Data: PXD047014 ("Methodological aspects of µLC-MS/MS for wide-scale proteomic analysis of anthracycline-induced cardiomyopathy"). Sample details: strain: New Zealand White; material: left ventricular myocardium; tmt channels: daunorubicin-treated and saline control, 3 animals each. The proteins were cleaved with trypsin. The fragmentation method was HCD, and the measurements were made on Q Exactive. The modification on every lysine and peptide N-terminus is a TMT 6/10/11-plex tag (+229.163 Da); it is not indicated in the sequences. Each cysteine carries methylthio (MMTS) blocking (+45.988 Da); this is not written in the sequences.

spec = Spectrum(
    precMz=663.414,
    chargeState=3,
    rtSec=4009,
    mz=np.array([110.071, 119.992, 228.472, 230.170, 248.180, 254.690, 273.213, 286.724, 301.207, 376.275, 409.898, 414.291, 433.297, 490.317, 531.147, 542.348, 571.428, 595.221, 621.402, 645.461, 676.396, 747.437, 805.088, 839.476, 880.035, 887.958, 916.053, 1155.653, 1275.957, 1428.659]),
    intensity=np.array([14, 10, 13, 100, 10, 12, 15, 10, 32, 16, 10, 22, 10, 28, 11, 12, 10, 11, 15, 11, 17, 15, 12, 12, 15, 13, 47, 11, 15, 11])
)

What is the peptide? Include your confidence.
ALQASALKAWGGK
Certainty: 99%

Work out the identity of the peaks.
[(230.170, "tag ion"), (273.213, "a1"), (301.207, "b1"), (376.275, "y1"), (414.291, "b2"), (433.297, "y2"), (490.317, "y3"), (542.348, "b3"), (621.402, "b8 2+"), (676.396, "y4"), (747.437, "y5")]